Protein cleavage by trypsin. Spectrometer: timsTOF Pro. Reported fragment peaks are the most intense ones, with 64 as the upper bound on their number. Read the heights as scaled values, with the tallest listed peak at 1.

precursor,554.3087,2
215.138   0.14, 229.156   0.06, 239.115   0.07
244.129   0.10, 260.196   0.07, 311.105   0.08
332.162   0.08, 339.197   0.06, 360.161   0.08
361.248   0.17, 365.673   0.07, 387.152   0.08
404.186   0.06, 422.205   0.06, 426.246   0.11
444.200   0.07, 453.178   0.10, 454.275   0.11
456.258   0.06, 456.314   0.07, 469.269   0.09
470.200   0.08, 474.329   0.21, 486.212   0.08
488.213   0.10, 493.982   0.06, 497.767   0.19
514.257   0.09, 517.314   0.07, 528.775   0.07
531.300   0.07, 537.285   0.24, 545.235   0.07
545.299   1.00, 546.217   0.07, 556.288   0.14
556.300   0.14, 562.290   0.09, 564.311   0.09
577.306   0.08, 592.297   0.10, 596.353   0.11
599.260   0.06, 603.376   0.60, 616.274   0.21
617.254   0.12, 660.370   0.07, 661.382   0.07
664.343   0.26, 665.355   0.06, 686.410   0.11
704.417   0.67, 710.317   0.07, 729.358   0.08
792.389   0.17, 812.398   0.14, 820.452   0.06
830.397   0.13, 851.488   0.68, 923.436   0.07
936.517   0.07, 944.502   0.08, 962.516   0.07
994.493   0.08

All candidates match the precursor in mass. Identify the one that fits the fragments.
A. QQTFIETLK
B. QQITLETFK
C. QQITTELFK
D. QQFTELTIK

D, sequence QQFTELTIK. Count of matched b and y ions: 5 for A, 2 for B, 2 for C and 8 for D.

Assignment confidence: 99%
Peak labels: 545.299 parent-H2O++, 851.488 y7, 704.417 y6, 603.376 y5, 474.329 y4, 616.274 b5-H2O, 361.248 y3, 215.138 internal LT, 830.397 b7-H2O, 617.254 b5-NH3, 426.246 y7++, 686.410 y6-H2O, 488.213 b4-NH3, 729.358 b6-H2O, 456.314 y4-H2O, 260.196 y2, 239.115 b2-H2O, 962.516 y8-NH3, 404.186 b3, 229.156 y4-NH3++